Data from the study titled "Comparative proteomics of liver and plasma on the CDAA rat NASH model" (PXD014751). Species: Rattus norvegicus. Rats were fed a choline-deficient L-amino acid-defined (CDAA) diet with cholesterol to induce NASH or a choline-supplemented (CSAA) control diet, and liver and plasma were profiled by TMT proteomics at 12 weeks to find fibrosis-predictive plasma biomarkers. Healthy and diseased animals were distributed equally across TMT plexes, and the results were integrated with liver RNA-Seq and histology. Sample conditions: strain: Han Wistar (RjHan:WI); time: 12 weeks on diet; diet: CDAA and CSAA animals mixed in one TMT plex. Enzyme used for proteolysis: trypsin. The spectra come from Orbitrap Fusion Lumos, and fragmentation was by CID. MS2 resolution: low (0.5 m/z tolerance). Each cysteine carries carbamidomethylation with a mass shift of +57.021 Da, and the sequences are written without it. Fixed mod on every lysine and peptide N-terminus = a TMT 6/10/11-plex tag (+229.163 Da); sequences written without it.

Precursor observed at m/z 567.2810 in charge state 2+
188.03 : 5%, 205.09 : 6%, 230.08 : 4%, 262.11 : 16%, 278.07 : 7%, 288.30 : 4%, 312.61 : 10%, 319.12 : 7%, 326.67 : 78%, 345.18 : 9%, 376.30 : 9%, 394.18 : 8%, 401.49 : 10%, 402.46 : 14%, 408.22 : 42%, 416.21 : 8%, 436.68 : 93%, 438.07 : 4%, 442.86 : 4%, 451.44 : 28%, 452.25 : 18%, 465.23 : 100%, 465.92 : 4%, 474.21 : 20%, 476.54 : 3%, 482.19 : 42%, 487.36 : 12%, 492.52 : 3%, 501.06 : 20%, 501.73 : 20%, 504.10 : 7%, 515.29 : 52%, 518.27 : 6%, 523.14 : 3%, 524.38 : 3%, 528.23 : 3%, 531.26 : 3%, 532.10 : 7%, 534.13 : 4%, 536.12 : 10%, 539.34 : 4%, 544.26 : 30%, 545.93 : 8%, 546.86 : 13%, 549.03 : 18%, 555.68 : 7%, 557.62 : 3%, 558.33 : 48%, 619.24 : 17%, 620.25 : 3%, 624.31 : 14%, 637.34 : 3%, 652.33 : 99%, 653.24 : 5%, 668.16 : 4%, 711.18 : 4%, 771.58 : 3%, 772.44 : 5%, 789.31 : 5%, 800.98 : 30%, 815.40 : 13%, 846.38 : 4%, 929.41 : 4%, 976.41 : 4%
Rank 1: DAVHYGGW, 0.99
PTMs: only the fixed ones
Backbone bonds with an ion: 7 of 7
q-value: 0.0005
Precursor neutral mass: 1132.547 Da
Specificity: one end was not made by the enzyme
Ion assignments: y1-17 188.03; y1 205.09; y2 262.11; y3 319.12; b4^2 326.67; b1 345.18; b5^2 408.22; b2 416.21; b6^2 436.68; b7^2 465.23; y4 482.19; a3 487.36; b3 515.29; precursor-18^2 558.33; y5 619.24; y5+i 620.25; a4 624.31; b4 652.33; b4+i 653.24; y7 789.31; b5 815.40; b7 929.41